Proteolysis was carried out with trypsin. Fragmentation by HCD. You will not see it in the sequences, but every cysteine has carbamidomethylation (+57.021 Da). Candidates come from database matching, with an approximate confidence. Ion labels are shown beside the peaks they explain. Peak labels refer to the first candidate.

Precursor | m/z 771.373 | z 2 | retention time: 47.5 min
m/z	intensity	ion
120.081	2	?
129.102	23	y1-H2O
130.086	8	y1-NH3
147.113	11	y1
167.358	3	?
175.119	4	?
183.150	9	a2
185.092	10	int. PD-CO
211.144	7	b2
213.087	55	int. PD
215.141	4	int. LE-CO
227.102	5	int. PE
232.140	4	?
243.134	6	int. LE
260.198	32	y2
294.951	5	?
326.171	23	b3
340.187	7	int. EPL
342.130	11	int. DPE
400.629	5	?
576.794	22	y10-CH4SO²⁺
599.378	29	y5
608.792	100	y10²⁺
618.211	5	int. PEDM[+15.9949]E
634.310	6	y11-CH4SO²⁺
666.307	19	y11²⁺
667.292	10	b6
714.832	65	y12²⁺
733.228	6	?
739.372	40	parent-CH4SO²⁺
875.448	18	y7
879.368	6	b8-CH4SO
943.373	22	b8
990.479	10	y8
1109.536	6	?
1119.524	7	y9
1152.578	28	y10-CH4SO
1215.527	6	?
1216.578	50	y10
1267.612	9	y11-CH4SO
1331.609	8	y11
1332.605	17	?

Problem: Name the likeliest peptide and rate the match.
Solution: {"IPDPEDM[+15.9949]EPLELK": 0.99}

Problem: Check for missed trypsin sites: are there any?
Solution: No site was missed.

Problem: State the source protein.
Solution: Cyclin-dependent kinase-like 1 (CDKL1, Q00532), residues 240 to 252.